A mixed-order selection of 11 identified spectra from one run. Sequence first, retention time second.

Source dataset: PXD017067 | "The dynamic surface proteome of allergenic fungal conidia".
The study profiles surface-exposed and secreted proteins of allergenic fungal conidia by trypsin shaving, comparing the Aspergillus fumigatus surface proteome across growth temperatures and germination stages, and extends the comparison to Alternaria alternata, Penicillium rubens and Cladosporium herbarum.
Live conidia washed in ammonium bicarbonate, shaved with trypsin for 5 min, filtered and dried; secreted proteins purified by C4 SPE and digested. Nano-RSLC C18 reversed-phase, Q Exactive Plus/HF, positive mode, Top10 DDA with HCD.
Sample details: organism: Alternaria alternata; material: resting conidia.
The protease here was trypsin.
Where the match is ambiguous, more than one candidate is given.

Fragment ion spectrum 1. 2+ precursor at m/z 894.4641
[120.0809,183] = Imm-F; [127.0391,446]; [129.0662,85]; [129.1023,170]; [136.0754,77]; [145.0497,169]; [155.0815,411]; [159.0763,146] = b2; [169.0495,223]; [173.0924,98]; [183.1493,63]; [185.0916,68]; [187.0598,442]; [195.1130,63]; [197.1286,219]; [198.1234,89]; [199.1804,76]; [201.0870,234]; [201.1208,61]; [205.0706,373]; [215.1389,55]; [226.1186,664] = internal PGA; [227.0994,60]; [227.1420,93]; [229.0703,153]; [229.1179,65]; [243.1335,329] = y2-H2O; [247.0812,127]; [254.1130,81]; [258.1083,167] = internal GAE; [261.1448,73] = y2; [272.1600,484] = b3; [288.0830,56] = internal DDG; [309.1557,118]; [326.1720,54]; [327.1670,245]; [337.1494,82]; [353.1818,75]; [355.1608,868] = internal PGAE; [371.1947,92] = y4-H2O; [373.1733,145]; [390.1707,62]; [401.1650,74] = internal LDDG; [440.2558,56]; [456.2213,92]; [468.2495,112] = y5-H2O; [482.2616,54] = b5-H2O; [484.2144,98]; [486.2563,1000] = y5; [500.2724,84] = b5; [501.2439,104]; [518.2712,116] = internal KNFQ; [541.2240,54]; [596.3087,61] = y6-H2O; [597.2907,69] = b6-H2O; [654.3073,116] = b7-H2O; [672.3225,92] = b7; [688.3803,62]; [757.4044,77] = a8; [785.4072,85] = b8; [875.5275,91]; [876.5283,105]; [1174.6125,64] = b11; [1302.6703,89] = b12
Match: TGLLDDGIKNFQPGAEI [near certain, 99%]
RT (min): 45.4

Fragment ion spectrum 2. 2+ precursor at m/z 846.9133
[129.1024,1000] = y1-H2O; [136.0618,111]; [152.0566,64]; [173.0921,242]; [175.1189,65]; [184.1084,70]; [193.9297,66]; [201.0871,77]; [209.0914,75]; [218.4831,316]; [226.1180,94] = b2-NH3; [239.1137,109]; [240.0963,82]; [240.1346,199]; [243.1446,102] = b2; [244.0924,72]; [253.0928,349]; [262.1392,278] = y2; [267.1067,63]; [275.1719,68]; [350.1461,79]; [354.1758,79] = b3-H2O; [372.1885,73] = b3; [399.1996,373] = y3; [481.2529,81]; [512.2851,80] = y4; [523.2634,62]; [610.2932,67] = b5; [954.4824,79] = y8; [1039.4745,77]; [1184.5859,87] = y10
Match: NKEHTEIEEALHDK [near certain, 99%]
RT (min): 15.8

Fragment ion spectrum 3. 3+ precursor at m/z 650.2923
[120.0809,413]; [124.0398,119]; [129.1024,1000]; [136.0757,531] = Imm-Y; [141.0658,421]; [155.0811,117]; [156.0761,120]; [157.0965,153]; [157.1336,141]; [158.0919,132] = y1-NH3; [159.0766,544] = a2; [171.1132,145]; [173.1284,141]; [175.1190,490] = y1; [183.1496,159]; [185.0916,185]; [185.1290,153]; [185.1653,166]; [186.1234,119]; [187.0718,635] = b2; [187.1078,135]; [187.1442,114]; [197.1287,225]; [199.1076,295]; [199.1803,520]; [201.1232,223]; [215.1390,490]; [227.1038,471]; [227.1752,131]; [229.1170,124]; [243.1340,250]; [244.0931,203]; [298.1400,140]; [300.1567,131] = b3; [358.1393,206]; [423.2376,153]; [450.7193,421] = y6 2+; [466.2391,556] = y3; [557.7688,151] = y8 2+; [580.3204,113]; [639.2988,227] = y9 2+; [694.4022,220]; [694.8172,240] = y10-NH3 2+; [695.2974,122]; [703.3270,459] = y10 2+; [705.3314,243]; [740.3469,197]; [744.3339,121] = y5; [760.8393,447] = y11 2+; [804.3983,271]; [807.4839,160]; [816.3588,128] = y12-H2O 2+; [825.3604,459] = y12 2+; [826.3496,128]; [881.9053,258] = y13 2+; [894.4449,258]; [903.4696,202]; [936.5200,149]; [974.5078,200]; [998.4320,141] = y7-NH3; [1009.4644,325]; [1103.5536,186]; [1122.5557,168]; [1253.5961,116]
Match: GELEDQYVDRYDQYR [near certain, 99%]
RT (min): 30.6

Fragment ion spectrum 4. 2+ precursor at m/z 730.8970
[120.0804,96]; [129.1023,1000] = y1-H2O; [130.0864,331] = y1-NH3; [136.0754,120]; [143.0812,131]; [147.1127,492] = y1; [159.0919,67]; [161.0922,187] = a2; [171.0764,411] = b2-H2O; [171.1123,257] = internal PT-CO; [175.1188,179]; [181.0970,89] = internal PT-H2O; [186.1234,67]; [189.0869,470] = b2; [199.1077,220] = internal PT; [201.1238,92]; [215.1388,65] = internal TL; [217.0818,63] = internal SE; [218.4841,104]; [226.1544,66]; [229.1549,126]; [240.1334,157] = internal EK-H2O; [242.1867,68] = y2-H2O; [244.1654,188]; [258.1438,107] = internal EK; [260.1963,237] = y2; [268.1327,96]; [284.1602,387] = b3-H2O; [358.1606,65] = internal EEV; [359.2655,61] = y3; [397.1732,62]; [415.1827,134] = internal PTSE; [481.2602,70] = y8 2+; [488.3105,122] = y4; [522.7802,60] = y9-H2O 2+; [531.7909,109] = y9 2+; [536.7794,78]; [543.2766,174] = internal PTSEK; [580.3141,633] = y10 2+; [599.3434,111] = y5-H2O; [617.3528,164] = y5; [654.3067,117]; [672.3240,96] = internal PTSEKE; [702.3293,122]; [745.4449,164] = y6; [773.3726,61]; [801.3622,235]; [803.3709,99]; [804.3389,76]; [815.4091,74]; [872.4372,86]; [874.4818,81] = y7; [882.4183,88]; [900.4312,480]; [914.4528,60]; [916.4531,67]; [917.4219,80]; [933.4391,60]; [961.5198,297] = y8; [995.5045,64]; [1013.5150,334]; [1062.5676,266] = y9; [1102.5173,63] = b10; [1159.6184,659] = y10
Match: STLPTSEKEEVIK [near certain, 99%]
RT (min): 18.6

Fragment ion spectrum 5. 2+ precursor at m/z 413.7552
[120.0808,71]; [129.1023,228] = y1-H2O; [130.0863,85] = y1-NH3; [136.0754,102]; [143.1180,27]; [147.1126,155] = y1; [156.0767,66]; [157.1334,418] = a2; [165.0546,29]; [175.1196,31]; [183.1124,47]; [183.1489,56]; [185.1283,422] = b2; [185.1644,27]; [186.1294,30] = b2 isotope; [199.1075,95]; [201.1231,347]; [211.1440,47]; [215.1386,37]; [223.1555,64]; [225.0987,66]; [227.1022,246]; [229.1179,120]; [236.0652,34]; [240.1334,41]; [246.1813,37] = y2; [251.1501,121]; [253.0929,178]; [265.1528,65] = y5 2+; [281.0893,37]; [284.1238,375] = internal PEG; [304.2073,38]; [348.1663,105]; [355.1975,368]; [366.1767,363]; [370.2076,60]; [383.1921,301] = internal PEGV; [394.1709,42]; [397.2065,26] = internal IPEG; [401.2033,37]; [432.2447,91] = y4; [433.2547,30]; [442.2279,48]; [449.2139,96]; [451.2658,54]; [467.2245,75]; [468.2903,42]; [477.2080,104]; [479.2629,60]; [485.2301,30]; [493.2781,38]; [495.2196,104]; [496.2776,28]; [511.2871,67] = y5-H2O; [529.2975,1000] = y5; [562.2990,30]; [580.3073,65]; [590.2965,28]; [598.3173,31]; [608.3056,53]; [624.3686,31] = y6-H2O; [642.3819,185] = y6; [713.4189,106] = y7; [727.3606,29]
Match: LAIPEGVK [near certain, 99%]
RT (min): 24.6

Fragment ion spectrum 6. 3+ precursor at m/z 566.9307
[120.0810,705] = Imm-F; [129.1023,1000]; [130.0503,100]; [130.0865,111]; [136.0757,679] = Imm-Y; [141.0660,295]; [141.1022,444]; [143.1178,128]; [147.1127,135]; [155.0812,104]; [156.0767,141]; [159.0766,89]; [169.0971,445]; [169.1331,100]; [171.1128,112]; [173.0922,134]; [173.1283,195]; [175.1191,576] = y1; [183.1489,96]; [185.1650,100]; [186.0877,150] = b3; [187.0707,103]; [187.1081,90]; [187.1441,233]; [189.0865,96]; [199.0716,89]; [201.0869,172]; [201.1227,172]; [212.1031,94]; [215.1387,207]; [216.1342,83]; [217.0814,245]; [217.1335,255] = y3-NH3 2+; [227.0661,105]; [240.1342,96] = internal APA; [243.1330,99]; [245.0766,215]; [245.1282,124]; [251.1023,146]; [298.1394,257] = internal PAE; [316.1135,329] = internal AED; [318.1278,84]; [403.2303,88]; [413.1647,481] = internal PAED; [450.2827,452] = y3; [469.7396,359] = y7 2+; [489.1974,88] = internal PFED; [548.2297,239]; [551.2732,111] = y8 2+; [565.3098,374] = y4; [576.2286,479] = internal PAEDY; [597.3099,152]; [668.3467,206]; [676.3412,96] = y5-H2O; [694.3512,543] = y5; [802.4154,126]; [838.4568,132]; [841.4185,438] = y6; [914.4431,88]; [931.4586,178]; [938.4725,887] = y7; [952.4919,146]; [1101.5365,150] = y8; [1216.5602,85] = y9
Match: GGAPAEDYPFEDFKR [near certain, 99%]
RT (min): 32.1

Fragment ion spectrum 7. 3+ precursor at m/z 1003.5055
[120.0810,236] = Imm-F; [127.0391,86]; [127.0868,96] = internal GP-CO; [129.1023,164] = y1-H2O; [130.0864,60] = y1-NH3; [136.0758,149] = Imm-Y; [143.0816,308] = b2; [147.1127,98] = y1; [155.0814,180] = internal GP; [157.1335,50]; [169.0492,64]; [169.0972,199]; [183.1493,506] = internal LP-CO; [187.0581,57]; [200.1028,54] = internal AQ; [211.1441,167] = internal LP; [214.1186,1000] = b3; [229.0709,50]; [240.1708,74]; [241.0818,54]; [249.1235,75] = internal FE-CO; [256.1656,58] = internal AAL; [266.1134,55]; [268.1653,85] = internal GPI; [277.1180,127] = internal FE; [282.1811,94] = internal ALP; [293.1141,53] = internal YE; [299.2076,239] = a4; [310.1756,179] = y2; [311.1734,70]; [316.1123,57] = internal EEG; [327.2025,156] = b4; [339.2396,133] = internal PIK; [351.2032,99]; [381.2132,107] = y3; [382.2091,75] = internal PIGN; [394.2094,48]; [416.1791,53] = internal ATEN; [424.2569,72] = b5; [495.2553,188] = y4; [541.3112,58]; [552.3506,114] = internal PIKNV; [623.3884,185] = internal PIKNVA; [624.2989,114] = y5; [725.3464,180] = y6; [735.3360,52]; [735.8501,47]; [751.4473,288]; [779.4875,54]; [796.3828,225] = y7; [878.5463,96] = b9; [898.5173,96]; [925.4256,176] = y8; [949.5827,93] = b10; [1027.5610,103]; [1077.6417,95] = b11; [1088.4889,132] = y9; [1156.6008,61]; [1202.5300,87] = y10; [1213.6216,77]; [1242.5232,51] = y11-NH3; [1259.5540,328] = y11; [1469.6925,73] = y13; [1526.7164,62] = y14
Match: AAALPIKNVAQFEEGPIGNYEATENAYK [near certain, 99%]
RT (min): 41.2

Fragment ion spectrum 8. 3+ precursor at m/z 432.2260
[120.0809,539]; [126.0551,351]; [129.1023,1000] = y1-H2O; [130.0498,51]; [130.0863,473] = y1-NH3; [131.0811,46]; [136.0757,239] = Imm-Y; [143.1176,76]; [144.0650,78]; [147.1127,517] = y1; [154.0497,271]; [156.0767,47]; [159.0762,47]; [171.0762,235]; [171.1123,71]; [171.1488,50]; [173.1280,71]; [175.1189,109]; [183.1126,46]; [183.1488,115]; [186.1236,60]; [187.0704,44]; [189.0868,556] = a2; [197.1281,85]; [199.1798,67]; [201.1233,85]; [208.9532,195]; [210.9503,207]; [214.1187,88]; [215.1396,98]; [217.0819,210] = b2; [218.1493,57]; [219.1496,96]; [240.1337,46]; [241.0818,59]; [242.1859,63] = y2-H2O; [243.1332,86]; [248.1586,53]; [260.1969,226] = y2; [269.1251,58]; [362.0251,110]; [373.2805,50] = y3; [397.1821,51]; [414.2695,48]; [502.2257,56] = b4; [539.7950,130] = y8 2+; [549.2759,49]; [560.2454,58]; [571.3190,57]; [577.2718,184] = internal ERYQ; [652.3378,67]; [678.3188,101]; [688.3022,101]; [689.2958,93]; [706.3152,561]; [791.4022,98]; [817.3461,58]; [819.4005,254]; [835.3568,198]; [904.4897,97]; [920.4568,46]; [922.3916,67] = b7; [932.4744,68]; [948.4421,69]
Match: SEERYQEIIK [near certain, 99%]
RT (min): 18.6

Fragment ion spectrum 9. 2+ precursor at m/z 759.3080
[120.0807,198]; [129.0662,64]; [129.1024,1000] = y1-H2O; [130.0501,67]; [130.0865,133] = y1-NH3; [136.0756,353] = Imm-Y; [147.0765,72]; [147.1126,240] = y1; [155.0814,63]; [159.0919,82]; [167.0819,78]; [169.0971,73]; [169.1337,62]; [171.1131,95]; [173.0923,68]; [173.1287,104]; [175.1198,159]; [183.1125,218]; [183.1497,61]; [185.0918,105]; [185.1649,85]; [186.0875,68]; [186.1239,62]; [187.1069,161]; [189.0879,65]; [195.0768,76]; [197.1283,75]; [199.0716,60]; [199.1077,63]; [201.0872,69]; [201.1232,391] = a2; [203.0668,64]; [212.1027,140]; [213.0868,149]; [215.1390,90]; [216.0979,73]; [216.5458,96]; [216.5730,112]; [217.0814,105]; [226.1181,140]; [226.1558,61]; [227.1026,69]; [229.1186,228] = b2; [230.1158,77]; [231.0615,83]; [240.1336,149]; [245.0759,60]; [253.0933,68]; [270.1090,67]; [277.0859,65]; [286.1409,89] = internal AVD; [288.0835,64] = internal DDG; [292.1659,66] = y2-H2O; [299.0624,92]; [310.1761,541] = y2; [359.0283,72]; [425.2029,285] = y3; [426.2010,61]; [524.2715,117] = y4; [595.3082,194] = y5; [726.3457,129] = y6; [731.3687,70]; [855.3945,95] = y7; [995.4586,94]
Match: IDDDGM(+15.99)EMAVDYK [near certain, 99%]
RT (min): 27.0

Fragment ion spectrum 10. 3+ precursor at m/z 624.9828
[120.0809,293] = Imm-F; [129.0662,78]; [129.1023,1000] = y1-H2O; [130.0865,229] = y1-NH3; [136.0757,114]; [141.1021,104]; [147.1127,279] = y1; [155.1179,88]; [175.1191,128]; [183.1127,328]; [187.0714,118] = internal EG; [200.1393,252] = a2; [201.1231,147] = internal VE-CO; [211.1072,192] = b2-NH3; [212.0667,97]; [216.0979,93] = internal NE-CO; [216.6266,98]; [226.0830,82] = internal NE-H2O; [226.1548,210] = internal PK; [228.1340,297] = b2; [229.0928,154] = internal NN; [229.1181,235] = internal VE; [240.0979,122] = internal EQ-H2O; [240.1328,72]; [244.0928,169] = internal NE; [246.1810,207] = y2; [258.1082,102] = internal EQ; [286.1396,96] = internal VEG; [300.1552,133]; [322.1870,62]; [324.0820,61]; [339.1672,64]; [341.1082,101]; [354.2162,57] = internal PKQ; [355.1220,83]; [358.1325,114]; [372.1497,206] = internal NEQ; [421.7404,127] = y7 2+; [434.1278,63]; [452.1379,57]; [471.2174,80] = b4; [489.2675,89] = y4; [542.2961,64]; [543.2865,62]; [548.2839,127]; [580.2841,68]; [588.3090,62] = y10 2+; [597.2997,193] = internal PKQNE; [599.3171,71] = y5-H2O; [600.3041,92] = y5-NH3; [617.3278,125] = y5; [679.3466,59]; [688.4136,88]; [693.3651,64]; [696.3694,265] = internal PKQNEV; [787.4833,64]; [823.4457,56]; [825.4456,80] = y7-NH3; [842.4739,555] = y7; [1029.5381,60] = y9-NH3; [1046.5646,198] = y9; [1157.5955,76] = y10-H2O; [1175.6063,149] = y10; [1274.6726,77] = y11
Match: INNEQVEGFPKQNEVK [very likely, 90%]
RT (min): 20.1

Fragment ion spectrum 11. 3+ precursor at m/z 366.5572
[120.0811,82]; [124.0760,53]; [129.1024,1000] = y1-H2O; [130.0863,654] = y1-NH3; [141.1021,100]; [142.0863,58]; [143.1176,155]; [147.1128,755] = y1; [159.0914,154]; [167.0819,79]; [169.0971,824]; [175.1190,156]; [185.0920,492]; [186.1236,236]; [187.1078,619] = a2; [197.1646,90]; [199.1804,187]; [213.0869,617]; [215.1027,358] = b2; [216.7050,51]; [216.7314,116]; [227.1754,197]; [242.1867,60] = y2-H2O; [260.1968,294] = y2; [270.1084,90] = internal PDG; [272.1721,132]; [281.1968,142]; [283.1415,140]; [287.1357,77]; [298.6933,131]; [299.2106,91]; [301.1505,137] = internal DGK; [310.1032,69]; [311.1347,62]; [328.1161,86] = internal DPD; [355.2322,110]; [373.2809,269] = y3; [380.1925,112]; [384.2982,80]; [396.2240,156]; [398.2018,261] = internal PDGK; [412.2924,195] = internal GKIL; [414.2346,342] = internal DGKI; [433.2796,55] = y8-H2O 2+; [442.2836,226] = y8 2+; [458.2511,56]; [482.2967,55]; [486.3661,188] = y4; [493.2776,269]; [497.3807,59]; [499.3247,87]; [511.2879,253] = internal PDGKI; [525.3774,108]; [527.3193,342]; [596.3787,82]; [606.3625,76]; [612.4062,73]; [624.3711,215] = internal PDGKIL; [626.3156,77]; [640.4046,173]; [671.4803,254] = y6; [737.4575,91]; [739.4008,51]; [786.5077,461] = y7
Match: VDPDGKILIK [near certain, 99%]
RT (min): 20.9